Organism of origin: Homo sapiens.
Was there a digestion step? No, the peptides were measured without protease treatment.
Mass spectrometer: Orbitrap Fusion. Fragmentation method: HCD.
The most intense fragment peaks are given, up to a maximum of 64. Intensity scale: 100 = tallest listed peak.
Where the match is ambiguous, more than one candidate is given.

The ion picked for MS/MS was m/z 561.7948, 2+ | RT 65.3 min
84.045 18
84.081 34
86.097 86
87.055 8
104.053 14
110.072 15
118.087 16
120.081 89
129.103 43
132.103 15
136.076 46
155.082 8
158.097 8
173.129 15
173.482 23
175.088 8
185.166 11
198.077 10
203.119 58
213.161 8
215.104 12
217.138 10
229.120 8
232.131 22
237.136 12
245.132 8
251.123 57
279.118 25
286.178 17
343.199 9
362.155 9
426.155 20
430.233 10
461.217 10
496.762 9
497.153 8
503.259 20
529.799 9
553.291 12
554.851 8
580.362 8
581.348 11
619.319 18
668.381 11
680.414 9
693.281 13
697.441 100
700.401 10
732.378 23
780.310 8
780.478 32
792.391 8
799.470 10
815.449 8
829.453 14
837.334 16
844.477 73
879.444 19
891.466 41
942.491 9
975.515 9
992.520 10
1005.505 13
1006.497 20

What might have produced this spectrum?
FMM(+15.99)PRIVNV
Estimated confidence: 0.99
Other contenders: none

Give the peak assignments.
86.097 imm(L/I), 87.055 imm(N), 104.053 imm(M), 118.087 y1, 120.081 imm(F), 185.166 internal IV-CO, 213.161 internal IV, 215.104 y2-NH3, 232.131 y2, 251.123 a2, 279.118 b2, 362.155 b3-CH4SO, 426.155 b3, 503.259 b8(2+), 529.799 prec-CH4SO(2+), 553.291 prec-NH3(2+), 580.362 internal PRIVN, 680.414 y6-NH3, 697.441 y6, 780.478 y7-CH4SO, 792.391 b6, 844.477 y7, 891.466 b7, 975.515 y8, 1005.505 b8

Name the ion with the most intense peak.
That's y6 at m/z 697.441, in other words the last 6 residues (PRIVNV), charge 1+.

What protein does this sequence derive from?
MAX gene-associated protein (MGA, Q8IWI9), residues 2646 to 2654.

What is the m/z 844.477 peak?
m/z 844.477 is due to y7, that is, the last 7 residues (MPRIVNV), charge 1+.